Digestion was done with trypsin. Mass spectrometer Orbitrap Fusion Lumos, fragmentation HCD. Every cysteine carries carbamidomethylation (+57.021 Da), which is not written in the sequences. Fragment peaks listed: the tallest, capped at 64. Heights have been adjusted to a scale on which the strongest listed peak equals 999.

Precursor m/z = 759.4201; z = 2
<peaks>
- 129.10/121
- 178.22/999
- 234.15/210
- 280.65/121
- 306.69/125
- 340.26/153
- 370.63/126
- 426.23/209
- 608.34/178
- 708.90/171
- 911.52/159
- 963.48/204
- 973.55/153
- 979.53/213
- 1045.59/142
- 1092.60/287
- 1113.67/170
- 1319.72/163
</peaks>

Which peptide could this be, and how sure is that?
TPVQIK(gg)EFGAVSK
Confidence in the match: very strong

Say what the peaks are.
129.10 (y1-H2O+), 234.15 (y2+), 426.23 (b4+), 608.34 (y6+), 708.90 (y12++), 979.53 (y8+), 1092.60 (y9+), 1319.72 (y11+)

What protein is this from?
U3 small nucleolar RNA-associated protein 15 homolog (UTP15, Q8TED0), residues 31 to 43.